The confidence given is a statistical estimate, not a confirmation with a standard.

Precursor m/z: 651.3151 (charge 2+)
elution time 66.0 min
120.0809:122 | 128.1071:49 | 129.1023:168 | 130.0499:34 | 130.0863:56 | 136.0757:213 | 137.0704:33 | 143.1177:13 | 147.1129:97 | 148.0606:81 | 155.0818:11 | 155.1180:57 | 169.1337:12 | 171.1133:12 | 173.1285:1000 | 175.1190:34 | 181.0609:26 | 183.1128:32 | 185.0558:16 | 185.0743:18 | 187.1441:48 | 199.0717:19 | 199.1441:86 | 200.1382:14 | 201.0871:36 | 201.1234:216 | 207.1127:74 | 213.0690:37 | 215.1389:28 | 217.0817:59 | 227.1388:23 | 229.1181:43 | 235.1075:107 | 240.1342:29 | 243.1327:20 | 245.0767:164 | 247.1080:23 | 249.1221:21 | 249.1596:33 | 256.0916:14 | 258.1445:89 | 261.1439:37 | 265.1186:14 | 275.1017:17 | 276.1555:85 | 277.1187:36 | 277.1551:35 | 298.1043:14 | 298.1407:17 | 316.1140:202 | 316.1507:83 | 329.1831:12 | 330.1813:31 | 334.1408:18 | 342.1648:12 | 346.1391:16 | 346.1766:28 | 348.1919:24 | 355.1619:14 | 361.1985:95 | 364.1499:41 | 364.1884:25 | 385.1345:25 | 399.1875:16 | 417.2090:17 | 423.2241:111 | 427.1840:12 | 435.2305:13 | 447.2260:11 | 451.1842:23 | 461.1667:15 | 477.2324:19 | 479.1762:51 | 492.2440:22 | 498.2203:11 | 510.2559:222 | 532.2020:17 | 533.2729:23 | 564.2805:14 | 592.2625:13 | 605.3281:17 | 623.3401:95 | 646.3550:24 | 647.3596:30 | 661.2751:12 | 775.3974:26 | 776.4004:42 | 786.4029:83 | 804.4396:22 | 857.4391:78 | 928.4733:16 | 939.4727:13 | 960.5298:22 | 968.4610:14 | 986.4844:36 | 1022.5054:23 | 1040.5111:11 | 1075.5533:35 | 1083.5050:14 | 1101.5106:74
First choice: SLDEAYLSFEK
Chance of being right: 0.99
Next best: none
Modified residues: none; Chemical formula: C59H88N12O21; Calculated mass: 1300.6187 Da; Explained intensity: 73%; Bonds covered: 9 of 10; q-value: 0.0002; Protein match: Proline--tRNA ligase (proS, Q73KJ8); Taxon: Treponema denticola; Residues whose order the peaks leave open: S1-L2
Interpreted peaks: 120.0809: Imm-F, 129.1023: y1-H2O, 130.0863: y1-NH3, 136.0757: Imm-Y, 147.1129: y1, 173.1285: a2, 183.1128: b2-H2O, 201.0871: EA internal, 201.1234: b2, 207.1127: AY-CO internal, 217.0817: DE-CO internal, 229.1181: LD internal, 235.1075: AY internal, 245.0767: DE internal, 249.1221: FE-CO internal, 249.1596: YL-CO internal, 258.1445: y2-H2O, 276.1555: y2, 277.1187: FE internal, 277.1551: YL internal, 298.1043: DEA-H2O internal, 298.1407: b3-H2O, 316.1140: DEA internal, 316.1507: b3, 346.1391: EAY-H2O internal, 346.1766: YLS-H2O internal, 348.1919: AYL internal, 364.1499: EAY internal, 364.1884: YLS internal, 423.2241: y3, 427.1840: b4-H2O, 477.2324: EAYL internal, 479.1762: DEAY internal, 492.2440: y4-H2O, 498.2203: b5-H2O, 510.2559: y4, 605.3281: y5-H2O, 623.3401: y5, 786.4029: y6, 857.4391: y7, 986.4844: y8, 1083.5050: y9-H2O, 1101.5106: y9

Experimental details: Sampled organism(s): Treponema denticola ATCC 35405. Sample conditions: strain: ATCC 35405. The protease here was trypsin. Mass spectrometer used: Q Exactive.